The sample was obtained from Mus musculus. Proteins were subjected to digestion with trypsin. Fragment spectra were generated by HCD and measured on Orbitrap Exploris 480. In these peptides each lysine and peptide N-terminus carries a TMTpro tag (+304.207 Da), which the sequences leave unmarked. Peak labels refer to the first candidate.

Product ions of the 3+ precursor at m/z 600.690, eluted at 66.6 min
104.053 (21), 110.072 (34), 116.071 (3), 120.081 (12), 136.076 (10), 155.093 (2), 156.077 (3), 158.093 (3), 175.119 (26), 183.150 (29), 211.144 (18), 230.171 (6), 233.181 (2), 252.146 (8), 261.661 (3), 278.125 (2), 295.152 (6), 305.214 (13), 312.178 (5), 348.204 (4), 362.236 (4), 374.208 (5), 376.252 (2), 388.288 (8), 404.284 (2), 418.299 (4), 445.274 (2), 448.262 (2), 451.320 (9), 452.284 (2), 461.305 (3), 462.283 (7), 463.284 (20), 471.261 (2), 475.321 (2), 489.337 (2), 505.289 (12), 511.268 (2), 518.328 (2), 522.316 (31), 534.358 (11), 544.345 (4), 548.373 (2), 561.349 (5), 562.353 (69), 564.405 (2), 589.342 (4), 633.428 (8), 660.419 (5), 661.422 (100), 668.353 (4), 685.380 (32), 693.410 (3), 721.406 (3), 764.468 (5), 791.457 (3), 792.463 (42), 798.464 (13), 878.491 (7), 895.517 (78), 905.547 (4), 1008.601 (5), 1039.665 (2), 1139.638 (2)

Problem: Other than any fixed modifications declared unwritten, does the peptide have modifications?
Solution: Nope.

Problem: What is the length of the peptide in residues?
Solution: Length: 13 residues.

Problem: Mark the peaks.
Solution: 104.053 = imm(M); 110.072 = imm(H); 136.076 = imm(Y); 158.093 = y1-NH3; 175.119 = y1; 183.150 = internal-IP-CO; 211.144 = internal-IP; 261.661 = y4++; 295.152 = y2-NH3; 305.214 = cleaved tag; 312.178 = y2; 348.204 = internal-PLH; 362.236 = b1; 374.208 = internal-PIY; 445.274 = b2-H2O; 448.262 = y7++; 463.284 = b2; 471.261 = internal-PIYP; 505.289 = y4-NH3; 511.268 = internal-YPLH; 522.316 = y4; 534.358 = a3; 544.345 = b3-H2O; 562.353 = b3; 633.428 = a4; 661.422 = b4; 668.353 = y5-NH3; 685.380 = y5; 721.406 = internal-PIYPLH; 764.468 = a5; 792.463 = b5; 798.464 = y6; 878.491 = y7-NH3; 895.517 = y7; 905.547 = b6; 1008.601 = y8; 1139.638 = y9

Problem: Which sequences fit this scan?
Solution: GTVVMIPIYPLHR
Est. probability: 0.99

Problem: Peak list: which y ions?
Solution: y1, y2, y4, y5, y6, y7, y8 and y9.

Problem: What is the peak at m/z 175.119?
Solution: Identity of m/z 175.119: y1 - the last residue (R), charge 1+.